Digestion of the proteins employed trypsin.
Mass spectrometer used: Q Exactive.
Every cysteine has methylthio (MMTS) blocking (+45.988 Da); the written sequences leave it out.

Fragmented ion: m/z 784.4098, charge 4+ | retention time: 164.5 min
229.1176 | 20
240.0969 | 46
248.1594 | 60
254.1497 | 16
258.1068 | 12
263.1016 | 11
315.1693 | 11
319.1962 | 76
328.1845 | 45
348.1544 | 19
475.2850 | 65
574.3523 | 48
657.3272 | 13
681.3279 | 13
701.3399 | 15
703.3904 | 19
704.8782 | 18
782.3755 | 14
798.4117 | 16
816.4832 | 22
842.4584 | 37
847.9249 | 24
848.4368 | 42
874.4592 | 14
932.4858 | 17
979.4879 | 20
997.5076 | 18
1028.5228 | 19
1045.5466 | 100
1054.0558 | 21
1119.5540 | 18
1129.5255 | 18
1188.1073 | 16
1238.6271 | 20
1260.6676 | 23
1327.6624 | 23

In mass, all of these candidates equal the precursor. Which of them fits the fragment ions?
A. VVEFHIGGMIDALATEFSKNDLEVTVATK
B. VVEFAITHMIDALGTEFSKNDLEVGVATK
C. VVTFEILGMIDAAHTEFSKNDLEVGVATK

Selected: B, VVEFAITHMIDALGTEFSKNDLEVGVATK. Looking at matched b and y ions, we get 4 for A, 18 for B and 9 for C.

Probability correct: 99%
Identified fragments:
  229.1176 internal-VE
  248.1594 y_2
  319.1962 y_3
  328.1845 b_3
  348.1544 internal-EFA
  475.2850 y_5
  574.3523 y_6
  703.3904 y_7
  816.4832 y_8
  847.9249 y_16^2
  979.4879 y_27^3
  997.5076 y_19^2
  1028.5228 b_9
  1045.5466 y_10
  1054.0558 y_20^2
  1119.5540 y_21^2
  1188.1073 y_22^2
  1238.6271 y_23^2
  1260.6676 y_12
  1327.6624 b_12